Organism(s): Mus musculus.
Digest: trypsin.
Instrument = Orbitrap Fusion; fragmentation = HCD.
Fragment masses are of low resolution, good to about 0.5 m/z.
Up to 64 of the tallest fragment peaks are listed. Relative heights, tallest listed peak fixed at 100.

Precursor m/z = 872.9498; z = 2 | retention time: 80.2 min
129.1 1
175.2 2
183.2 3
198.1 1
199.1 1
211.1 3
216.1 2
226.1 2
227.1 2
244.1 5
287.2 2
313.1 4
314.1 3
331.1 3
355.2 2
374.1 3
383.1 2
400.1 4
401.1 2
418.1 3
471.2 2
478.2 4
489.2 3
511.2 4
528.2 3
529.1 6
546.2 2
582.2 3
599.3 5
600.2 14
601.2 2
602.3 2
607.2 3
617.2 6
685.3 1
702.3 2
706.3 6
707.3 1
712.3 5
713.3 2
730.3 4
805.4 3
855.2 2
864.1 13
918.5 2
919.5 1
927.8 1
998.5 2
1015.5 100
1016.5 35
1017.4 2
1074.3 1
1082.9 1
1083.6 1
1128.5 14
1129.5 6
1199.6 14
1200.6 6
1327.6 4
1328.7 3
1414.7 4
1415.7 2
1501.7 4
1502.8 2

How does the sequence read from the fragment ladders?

The precursor appears at m/z 872.9498 with charge 2+; its neutral mass is 1743.885 Da.

y series, C-terminal residue first, counted from water plus a proton (19.018):
y1 175.2: +156.2 = R
y? 478.2: +303.0 = a gap (could be F + R, or M(+15.99) + R, in either order)
y? 607.2: +129.0 = E
y? 706.3: +99.1 = V
y? 805.4: +99.1 = V
y? 918.5: +113.1 = L/I
y? 1015.5: +97.0 = P
y? 1128.5: +113.0 = L/I
y? 1199.6: +71.1 = A
y? 1327.6: +128.0 = K/Q
y? 1414.7: +87.1 = S
y? 1501.7: +87.0 = S
Subtracting the last y ion from MH+: 243.2 = a gap (could be D + K/Q, or E + N, or G + W, or R + S, in either order)

Stepping through the b ions from the N-terminus, beginning from a proton (1.007):
b2 244.1: +243.1 = a gap (could be D + K/Q, or E + N, or G + W, or R + S, in either order)
b3 331.1: +87.0 = S
b4 418.1: +87.0 = S
b5 546.2: +128.1 = K/Q
b6 617.2: +71.0 = A
b7 730.3: +113.1 = L/I

Together the steps give [243.1 Da]SS(K/Q)ALPLVVE[303.0 Da]R, with each open stretch written as its mass. Mass does not tell L from I, so L stands for either.

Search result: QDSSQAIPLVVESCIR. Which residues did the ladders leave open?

- QD: calculated 243.086, observed 243.1
- SCI: calculated 303.125, observed 303.0
Whole peptide: calculated 1743.883 Da, measured 1743.885.

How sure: 99%
Ion assignments: y1 (175.2), a2 (216.1), b2 (244.1), b3-H2O (313.1), b3 (331.1), y3-NH3 (374.1), b4-H2O (400.1), b4 (418.1), y4 (478.2), b5-H2O (528.2), b5-NH3 (529.1), b5 (546.2), b6-H2O (599.3), b6-NH3 (600.2), b6-NH3 M+1 (601.2), y5 (607.2), b6 (617.2), y6 (706.3), y6 M+1 (707.3), b7-H2O (712.3), b7 (730.3), y7 (805.4), precursor-H2O++ (864.1), y8 (918.5), y8 M+1 (919.5), y9 (1015.5), y9 M+1 (1016.5), y10 (1128.5), y10 M+1 (1129.5), y11 (1199.6), y11 M+1 (1200.6), y12 (1327.6), y12 M+1 (1328.7), y13 (1414.7), y13 M+1 (1415.7), y14 (1501.7), y14 M+1 (1502.8)